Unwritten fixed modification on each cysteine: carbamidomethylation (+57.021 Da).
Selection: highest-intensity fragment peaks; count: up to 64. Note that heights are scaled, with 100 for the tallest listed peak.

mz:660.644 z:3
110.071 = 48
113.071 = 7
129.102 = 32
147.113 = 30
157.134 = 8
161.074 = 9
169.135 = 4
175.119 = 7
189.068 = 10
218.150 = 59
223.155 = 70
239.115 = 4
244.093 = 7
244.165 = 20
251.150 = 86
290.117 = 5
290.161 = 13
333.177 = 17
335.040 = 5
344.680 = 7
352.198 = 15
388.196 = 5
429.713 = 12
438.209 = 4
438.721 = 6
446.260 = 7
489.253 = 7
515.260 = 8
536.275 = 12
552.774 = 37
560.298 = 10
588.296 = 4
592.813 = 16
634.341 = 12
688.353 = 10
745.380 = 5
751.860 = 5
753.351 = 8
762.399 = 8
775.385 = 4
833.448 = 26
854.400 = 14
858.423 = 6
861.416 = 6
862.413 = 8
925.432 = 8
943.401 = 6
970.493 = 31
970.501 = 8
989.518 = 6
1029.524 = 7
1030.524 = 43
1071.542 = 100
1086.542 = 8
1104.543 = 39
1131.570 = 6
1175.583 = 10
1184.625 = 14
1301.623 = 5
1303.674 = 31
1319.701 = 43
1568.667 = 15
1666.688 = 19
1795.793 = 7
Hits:
- KGMMIDEADEFVAGPQNK (confidence 60%)
Peak labels:
110.071 = 48 none
113.071 = 7 none
129.102 = 32 y1-H2O
147.113 = 30 y1
157.134 = 8 none
161.074 = 9 none
169.135 = 4 none
175.119 = 7 none
189.068 = 10 none
218.150 = 59 none
223.155 = 70 none
239.115 = 4 none
244.093 = 7 none
244.165 = 20 none
251.150 = 86 none
290.117 = 5 none
290.161 = 13 none
333.177 = 17 none
335.040 = 5 none
344.680 = 7 none
352.198 = 15 none
388.196 = 5 none
429.713 = 12 none
438.209 = 4 none
438.721 = 6 none
446.260 = 7 none
489.253 = 7 none
515.260 = 8 none
536.275 = 12 none
552.774 = 37 y10 2+
560.298 = 10 none
588.296 = 4 y11 2+
592.813 = 16 none
634.341 = 12 none
688.353 = 10 none
745.380 = 5 none
751.860 = 5 none
753.351 = 8 none
762.399 = 8 none
775.385 = 4 none
833.448 = 26 none
854.400 = 14 none
858.423 = 6 none
861.416 = 6 none
862.413 = 8 none
925.432 = 8 none
943.401 = 6 none
970.493 = 31 none
970.501 = 8 none
989.518 = 6 y9
1029.524 = 7 none
1030.524 = 43 none
1071.542 = 100 none
1086.542 = 8 y10-H2O
1104.543 = 39 y10
1131.570 = 6 none
1175.583 = 10 y11
1184.625 = 14 none
1301.623 = 5 none
1303.674 = 31 none
1319.701 = 43 none
1568.667 = 15 none
1666.688 = 19 none
1795.793 = 7 none

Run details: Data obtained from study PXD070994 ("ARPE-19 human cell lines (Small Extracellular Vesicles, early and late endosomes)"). Species of origin: Homo sapiens. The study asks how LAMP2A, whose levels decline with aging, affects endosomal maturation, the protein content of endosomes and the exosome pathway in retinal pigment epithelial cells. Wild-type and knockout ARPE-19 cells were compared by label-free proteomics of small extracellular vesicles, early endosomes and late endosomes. Experimental condition: strain: ARPE-19; material: late endosomes; genotype: wild type. Protease: trypsin. The mass spectrometer used for acquisition was Q Exactive HF.